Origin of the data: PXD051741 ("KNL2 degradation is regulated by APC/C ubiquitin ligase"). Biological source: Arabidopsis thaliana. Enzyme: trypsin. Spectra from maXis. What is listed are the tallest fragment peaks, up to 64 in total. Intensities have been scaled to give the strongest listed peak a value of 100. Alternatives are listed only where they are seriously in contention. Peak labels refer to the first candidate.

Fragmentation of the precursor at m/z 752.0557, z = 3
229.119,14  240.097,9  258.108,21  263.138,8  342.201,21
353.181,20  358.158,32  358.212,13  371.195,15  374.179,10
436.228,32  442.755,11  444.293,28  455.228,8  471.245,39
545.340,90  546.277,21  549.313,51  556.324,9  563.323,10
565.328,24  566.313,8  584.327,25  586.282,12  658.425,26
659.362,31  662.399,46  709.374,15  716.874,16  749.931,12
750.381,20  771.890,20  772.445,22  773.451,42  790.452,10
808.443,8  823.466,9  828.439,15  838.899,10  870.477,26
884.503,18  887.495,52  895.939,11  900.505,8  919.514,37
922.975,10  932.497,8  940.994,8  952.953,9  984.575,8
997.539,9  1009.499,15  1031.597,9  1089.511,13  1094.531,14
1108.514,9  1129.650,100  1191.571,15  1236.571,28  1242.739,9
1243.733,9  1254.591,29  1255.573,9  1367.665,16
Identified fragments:
  229.119 internal DI
  374.179 b(3)
  444.293 y(4)
  455.228 b(4)-H2O
  545.340 y(5)
  565.328 y(10)-H2O^2+
  658.425 y(6)
  709.374 b(6)
  773.451 y(7)
  870.477 y(8)-NH3
  887.495 y(8)
  940.994 y(17)^2+
  997.539 y(18)^2+
  1089.511 b(10)-H2O
  1236.571 b(11)-H2O
  1254.591 b(11)
  1367.665 b(12)
Interpretation: EMIVVHPDADFLNDITGVLR
Reliability: fairly high, 90%
Mods: none | Elemental formula: C100H160N26O31S | Mass error: -0.5 ppm | Explained intensity: 33% | Bonds covered: 9 of 19 | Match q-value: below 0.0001 | Neutral mass: 2253.145 Da | Order not shown by the fragments: E1-M2, V4-H6, P7-F11, G17-R20